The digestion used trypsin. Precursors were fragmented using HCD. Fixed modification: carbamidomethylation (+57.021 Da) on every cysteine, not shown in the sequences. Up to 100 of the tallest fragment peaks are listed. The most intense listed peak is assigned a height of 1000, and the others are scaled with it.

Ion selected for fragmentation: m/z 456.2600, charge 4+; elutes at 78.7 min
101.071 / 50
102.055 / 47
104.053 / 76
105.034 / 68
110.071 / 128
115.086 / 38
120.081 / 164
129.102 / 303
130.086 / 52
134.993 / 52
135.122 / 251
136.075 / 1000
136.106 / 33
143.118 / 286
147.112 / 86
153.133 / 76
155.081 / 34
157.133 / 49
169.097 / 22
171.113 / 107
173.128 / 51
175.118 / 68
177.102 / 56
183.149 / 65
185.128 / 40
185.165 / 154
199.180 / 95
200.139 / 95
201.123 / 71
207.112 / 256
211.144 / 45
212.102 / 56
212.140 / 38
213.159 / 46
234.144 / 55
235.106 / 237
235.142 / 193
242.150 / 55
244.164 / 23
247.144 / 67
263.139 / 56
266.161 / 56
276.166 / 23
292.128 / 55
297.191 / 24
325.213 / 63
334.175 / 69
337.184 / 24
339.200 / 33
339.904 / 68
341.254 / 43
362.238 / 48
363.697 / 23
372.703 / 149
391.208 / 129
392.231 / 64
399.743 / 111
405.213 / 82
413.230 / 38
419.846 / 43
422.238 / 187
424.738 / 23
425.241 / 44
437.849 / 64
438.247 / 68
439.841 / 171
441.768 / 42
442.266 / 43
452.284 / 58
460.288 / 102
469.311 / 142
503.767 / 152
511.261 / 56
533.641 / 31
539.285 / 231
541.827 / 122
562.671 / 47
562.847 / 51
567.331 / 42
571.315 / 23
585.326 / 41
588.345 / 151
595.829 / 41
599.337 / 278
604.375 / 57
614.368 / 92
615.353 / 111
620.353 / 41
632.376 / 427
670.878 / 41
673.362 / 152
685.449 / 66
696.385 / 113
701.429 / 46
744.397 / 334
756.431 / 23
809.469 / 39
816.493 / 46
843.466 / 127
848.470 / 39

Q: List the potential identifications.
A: KVIQYLAYVASSHKSK
Reliability: firm, 99%

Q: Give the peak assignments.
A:
- immonium Q, 101.07
- immonium H, 110.07
- y1-H2O, 129.10
- y1-NH3, 130.09
- immonium Y, 136.08
- y1, 147.11
- b2-NH3, 211.14
- y2, 234.14
- int AYV, 334.18
- y6 2+, 337.18
- b3, 341.25
- y3, 362.24
- y7-H2O 2+, 363.70
- y7 2+, 372.70
- b7-H2O 2+, 399.74
- int IQY, 405.21
- y8-H2O 2+, 413.23
- y8 2+, 422.24
- b4-NH3, 452.28
- b4, 469.31
- y9 2+, 503.77
- y10 2+, 539.29
- y11 2+, 595.83
- b5-H2O, 614.37
- b5-NH3, 615.35
- b5, 632.38
- y6, 673.36
- y7, 744.40
- b7, 816.49
- y8, 843.47